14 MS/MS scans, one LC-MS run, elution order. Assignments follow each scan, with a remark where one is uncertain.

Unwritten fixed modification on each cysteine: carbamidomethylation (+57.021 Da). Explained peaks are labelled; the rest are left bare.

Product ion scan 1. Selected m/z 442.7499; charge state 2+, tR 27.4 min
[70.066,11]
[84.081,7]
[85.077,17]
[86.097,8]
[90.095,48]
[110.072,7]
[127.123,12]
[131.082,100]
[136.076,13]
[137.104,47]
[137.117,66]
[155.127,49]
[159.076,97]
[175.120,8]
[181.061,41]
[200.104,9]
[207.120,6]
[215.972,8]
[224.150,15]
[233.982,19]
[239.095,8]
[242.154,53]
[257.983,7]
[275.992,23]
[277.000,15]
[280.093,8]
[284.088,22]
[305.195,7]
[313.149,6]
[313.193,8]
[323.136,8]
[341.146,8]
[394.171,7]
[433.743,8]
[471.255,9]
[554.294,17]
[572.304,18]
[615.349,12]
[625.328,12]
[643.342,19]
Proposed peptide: unidentified

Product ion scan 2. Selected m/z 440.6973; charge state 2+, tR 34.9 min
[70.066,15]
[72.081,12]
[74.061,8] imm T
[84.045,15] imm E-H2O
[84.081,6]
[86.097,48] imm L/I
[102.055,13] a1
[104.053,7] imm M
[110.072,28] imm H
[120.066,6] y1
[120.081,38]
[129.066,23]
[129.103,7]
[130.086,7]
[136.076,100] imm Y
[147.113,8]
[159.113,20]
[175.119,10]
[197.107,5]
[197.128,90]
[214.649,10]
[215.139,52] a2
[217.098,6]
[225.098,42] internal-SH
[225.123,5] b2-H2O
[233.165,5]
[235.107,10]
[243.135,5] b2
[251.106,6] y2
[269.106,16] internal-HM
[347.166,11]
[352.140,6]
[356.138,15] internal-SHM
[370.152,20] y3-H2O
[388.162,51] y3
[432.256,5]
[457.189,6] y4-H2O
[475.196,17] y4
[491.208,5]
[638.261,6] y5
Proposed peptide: EIYSHMT
How sure: 98%
Competing matches: n/a
PTMs: none

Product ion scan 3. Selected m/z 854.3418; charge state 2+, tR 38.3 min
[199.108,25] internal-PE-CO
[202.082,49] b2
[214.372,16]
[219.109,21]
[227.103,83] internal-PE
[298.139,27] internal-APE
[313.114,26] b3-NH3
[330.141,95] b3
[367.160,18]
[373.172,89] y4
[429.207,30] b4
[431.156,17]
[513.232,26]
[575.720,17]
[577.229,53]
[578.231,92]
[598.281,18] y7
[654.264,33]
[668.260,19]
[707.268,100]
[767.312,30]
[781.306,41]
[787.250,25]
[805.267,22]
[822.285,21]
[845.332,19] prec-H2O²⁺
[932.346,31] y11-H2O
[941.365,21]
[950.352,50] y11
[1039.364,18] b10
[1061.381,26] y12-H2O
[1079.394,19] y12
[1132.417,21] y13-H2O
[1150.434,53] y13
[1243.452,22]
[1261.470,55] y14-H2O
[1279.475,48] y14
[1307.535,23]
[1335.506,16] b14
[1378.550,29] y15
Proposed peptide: SNQVEAEGADAGPAPEAG plus a calcium ion in place of two protons (+37.947 Da), site not determined
How sure: 90%
Competing matches: n/a

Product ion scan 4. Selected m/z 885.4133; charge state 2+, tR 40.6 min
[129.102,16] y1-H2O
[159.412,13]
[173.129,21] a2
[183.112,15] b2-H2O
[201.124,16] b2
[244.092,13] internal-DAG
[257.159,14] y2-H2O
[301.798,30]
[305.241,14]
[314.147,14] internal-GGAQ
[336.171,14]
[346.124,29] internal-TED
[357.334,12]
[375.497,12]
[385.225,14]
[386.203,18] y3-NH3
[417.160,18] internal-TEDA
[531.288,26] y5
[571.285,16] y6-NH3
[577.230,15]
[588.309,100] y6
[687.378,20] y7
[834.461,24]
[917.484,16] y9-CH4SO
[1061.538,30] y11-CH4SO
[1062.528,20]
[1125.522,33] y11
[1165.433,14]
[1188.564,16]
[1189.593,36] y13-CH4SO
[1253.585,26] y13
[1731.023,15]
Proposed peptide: VTEDAGAGSM(ox)FVGGAQQK isolated at M+1
How sure: 90%
Competing matches: n/a
PTMs: oxidation on M10

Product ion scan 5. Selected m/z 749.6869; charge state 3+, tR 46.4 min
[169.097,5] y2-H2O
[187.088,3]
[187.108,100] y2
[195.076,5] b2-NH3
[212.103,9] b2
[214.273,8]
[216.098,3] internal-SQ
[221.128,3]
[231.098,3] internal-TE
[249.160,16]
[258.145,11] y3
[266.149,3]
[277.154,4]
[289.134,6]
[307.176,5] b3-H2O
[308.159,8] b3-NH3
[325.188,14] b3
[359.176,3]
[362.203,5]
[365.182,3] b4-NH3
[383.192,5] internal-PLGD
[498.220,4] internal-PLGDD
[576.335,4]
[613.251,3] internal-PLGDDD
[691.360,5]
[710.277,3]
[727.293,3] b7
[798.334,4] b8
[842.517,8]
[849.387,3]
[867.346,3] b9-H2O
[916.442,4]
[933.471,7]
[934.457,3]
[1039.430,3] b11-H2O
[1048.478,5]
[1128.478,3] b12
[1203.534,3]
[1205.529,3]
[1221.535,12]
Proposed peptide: NPLGDDDASATASKTETSQVAPA isolated at M+1
How sure: 90%
Competing matches: n/a
PTMs: none

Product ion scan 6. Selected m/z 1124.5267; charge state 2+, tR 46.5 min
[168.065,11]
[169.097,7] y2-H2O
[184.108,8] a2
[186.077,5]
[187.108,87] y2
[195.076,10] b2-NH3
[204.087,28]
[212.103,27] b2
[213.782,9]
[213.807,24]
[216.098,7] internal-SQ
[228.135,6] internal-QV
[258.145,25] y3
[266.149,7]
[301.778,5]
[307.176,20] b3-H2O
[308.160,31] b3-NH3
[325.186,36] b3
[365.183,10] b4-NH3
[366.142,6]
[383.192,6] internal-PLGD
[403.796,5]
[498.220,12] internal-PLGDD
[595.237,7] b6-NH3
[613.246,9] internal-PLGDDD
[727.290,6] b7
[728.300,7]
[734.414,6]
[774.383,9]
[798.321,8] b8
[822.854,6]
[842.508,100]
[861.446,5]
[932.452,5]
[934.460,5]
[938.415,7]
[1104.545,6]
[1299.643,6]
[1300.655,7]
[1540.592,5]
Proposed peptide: NPLGDDDASATASKTETSQVAPA isolated at M+2
How sure: 90%
Competing matches: n/a
PTMs: none

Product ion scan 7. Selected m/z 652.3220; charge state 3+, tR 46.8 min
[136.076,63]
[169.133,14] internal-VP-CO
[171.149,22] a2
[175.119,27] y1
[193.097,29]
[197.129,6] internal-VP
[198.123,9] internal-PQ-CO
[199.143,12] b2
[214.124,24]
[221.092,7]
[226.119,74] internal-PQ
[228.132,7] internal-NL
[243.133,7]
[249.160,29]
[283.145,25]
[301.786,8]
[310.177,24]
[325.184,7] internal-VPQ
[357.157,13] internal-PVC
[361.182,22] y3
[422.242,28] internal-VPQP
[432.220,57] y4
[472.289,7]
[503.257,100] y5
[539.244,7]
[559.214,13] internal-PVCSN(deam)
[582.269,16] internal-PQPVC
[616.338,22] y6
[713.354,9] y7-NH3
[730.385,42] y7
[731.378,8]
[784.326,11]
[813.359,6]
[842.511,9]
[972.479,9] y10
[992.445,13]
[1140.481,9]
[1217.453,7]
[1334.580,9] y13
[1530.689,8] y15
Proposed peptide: VVPQPVCSN(deam)GGQNLAAGER isolated at M+1
How sure: 90%
Competing matches: n/a
PTMs: deamidation on N9

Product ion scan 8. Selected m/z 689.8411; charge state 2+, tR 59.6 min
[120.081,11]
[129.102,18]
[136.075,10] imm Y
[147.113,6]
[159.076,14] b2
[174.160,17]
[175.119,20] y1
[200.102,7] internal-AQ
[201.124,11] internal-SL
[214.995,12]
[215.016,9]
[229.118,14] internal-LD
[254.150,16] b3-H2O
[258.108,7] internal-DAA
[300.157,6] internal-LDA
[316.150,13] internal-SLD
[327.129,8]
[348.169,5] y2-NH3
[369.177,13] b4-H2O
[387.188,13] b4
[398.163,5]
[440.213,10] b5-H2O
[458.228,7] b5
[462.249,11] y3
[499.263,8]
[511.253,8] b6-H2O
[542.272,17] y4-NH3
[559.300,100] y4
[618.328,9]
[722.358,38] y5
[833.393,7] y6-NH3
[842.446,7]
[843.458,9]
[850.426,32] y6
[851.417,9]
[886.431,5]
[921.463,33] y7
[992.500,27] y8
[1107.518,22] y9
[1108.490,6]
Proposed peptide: ASLDAAQYPPW(kyn)R
How sure: 90%
Competing matches: n/a
PTMs: oxidation to kynurenine on W11

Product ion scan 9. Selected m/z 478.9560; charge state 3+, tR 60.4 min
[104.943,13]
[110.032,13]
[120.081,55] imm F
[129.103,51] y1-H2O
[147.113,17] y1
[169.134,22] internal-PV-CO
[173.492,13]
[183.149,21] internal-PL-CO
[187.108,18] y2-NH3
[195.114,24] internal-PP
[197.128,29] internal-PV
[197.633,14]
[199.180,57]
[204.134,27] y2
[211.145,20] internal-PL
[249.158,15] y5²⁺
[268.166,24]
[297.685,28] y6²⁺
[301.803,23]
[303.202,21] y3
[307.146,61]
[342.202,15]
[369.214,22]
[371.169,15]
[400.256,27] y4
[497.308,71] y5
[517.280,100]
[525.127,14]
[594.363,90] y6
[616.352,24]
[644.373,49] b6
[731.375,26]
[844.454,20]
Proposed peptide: GFTKPLPVPPPVGK isolated at M+1
How sure: 99%
Competing matches: n/a
PTMs: none

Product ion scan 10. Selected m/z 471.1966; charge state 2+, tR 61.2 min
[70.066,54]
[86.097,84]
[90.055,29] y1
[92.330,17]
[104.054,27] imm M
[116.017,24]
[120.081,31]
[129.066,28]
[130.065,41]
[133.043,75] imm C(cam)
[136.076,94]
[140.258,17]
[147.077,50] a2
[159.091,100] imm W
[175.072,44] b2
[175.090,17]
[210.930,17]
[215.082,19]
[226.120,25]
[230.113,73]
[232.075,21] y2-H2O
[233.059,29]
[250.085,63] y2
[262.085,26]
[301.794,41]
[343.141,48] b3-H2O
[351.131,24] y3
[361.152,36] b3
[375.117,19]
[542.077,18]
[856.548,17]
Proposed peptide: SSWVMTCA
How sure: 99%
Competing matches: n/a
PTMs: only the fixed ones

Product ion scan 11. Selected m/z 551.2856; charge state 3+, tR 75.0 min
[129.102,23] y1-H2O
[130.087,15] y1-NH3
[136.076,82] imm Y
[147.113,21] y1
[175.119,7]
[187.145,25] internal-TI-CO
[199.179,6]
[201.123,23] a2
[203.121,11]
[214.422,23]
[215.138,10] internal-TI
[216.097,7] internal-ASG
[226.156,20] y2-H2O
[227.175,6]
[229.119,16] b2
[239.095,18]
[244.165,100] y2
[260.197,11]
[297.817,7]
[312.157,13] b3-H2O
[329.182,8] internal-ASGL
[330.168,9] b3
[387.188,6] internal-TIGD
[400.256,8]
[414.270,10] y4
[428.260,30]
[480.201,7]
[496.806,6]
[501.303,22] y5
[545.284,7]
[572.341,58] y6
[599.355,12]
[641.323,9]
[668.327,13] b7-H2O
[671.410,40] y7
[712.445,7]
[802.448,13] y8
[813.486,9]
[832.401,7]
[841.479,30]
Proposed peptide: VETIGDAYMVASGLPK isolated at M+1
How sure: 99%
Competing matches: n/a
PTMs: none

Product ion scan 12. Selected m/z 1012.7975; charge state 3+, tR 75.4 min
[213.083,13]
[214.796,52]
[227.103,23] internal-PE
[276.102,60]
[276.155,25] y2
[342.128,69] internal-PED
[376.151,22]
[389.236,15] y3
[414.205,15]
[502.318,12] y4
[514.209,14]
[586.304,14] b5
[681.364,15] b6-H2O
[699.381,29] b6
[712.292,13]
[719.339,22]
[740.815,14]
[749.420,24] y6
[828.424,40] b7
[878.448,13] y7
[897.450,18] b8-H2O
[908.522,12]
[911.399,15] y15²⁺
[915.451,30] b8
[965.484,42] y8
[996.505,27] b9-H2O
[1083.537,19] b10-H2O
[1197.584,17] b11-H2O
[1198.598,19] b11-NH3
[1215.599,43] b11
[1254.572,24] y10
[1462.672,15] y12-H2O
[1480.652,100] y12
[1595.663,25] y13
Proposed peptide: YLHTALESVSNPEDPECESEGW(kyn)LLEK
How sure: 90%
Competing matches: n/a
PTMs: oxidation to kynurenine on W22

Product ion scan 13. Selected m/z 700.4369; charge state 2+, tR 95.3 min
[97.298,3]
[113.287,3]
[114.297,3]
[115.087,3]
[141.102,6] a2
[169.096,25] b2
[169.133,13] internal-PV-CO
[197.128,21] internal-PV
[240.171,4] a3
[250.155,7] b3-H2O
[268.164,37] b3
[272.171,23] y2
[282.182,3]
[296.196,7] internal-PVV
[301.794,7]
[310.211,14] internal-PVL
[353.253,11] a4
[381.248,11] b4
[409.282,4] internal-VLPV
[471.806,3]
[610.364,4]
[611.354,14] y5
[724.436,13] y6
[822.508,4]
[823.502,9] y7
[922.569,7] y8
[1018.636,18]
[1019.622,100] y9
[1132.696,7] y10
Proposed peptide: APVLPVVLPLQ(deam)PR
How sure: 95%
Competing matches: n/a
PTMs: deamidation on Q11

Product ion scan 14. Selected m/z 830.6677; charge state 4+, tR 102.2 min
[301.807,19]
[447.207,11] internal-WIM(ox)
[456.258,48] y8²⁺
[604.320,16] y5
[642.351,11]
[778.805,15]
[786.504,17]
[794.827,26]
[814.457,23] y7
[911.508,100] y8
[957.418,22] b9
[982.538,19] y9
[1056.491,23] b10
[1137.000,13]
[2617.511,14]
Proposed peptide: FGENHAIMGVVFTWIM(ox)ALACAAPPLVGWSR isolated at M+2
How sure: 50%
Competing matches: FGENHAIMGVVFTW(ox)IMALACAAPPLVGWSR isolated at M+2 [10%]

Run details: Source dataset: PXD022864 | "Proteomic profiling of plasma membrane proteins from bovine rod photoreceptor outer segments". Organisms in this study: Bos taurus and Mus musculus. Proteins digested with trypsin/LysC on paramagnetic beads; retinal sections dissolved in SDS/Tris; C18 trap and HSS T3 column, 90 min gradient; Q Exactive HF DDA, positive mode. Conditions of this sample: material: retina serial section; section number: 1. The protease used was trypsin. Mass spectrometer Q Exactive HF, fragmentation HCD.